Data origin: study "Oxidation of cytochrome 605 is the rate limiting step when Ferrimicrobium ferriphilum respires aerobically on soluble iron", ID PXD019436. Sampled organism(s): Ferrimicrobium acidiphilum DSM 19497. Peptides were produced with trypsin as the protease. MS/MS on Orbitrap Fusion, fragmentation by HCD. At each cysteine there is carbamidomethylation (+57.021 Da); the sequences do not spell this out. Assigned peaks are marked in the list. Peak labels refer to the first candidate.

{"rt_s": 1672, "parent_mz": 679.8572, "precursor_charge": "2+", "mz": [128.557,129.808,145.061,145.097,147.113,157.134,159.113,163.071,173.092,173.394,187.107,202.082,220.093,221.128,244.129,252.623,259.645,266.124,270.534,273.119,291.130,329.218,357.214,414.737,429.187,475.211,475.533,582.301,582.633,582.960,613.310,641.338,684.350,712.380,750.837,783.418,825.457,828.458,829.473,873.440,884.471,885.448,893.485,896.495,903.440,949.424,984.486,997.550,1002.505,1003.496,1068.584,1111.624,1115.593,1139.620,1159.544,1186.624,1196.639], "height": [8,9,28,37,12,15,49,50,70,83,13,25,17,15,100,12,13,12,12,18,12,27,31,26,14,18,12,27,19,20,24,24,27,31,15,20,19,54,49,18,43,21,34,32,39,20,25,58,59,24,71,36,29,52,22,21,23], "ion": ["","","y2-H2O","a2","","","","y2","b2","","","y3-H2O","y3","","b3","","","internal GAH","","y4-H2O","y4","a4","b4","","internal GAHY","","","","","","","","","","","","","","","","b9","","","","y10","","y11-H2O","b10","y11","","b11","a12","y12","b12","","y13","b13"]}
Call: TAAIVGAHYLAAGSG (99%)
Modifications: none; Calculated monoisotopic mass: 1357.6990 Da; Error: +0.6 ppm; Intensity explained: 53%; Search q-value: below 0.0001; Taxon: Ferrimicrobium acidiphilum; Observed mass: 1357.700 Da; Termini: one end was not made by the enzyme; Stretches of unproven order: T1-A2, G6-Y9, S14-G15